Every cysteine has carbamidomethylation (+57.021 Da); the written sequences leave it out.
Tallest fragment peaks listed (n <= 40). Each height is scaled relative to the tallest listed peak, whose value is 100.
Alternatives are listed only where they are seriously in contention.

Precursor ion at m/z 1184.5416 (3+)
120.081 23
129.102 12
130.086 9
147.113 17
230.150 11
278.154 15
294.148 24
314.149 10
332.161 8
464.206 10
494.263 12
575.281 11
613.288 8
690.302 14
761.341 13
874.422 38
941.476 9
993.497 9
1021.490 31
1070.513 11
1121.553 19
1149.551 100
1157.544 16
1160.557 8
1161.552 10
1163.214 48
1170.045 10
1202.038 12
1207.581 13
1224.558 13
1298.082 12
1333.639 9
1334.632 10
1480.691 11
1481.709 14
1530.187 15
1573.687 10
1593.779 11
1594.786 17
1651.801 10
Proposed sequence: FRCPEALFQPSFLGMESCGIHETTFN[Deamidated]SIM[Oxidation]K
Assignment confidence: 0.80
Other candidates: something unlisted 0.20
Neutral mass: 3550.603 Da
Explained peaks: 147.113 (y1), 294.148 (y2), 494.263 (y4), 1224.558 (y10), 1202.038 (y21²⁺), 464.206 (b3), 690.302 (b5), 761.341 (b6), 874.422 (b7), 1021.490 (b8), 1149.551 (b9), 575.281 (b9²⁺), 1333.639 (b11), 1480.691 (b12), 1593.779 (b13), 129.102 (y1-H2O), 130.086 (y1-NH3), 230.150 (y2-CH4SO), 1160.557 (y10-CH4SO), 1170.045 (y21-CH4SO²⁺), 993.497 (a8), 1121.553 (a9), 1163.214 (p-CH4SO³⁺), 314.149 (internal PSF-H2O), 332.161 (internal PSF), 120.081 (immonium F), 1161.552 (y10-CH4SO iso1), 1334.632 (b11 iso1), 1594.786 (b13 iso1)

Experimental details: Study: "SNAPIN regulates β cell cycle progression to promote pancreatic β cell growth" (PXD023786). The sample was sourced from Mus musculus. Conditions of this sample: strain: Min6; material: pancreatic beta cell line cells; treatment: anti-Flag pull-down; extract: Flag immunoprecipitation eluate. Digestion enzyme: trypsin. MS instrument: Orbitrap Fusion Lumos | fragmentation: HCD.